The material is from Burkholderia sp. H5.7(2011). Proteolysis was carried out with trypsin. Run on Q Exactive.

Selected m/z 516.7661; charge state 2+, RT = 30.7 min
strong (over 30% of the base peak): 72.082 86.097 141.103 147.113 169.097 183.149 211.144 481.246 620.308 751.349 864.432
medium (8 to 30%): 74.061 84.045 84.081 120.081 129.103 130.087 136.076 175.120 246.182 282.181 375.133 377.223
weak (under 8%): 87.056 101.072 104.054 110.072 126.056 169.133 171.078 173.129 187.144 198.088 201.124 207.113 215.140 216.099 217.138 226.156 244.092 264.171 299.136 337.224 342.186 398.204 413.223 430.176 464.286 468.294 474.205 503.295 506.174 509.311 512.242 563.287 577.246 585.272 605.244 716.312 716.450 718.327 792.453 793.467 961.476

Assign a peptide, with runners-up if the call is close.
APLMGGEMVK [99%]

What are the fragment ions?
  72.08 immonium V
  84.05 immonium E-H2O
  84.08 immonium K-NH3
  86.10 immonium L/I
  104.05 immonium M
  129.10 y1-H2O+
  130.09 y1-NH3+
  141.10 a2+
  147.11 y1+
  169.10 b2+
  183.15 internal PL-CO
  211.14 internal PL
  244.09 internal GGE
  246.18 y2+
  264.17 b3-H2O+
  282.18 b3+
  342.19 internal PLM
  375.13 internal MGGE
  377.22 y3+
  413.22 b4+
  481.25 y9++
  563.29 y5+
  585.27 internal PLMGGE
  620.31 y6+
  751.35 y7+
  864.43 y8+

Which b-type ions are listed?
b2, b3 and b4.

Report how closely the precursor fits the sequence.
The calculated m/z comes out at 516.7645, for an error of +3.2 ppm.